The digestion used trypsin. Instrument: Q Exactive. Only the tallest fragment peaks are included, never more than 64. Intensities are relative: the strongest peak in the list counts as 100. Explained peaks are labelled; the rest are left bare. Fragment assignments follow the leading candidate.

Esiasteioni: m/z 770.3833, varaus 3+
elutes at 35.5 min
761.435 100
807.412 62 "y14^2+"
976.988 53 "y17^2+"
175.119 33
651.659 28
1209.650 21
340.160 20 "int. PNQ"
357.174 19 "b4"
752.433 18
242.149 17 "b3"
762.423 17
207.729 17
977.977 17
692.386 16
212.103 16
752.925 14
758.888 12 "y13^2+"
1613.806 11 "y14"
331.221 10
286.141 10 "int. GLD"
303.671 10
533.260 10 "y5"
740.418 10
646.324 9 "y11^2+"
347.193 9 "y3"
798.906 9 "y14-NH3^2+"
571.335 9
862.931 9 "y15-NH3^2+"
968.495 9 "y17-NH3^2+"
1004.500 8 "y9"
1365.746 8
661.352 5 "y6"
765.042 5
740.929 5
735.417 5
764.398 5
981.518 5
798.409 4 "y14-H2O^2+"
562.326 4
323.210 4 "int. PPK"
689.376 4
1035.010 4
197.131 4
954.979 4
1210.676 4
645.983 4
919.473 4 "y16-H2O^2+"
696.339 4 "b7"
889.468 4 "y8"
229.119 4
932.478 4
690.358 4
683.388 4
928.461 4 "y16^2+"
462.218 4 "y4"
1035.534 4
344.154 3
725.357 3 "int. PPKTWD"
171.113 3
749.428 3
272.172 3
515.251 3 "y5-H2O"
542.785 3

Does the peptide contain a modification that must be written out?
No, nothing to report.

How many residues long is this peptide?
21 residues long.

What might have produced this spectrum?
AGLDPNQPPKTWDEVKADAEK [0.99]

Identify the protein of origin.
sn-glycerol-3-phosphate-binding periplasmic protein UgpB (WJ96_20565, A0AAW3MN56, Burkholderia ubonensis), residues 165 to 185 (other genes whose proteins hold it: 11).

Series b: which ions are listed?
b3, b4 and b7.

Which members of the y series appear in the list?
y3, y4, y5, y6, y8, y9, y11, y13, y14, y16 and y17.

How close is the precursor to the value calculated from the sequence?
Error in ppm: -2.4 (calculated m/z 770.3851).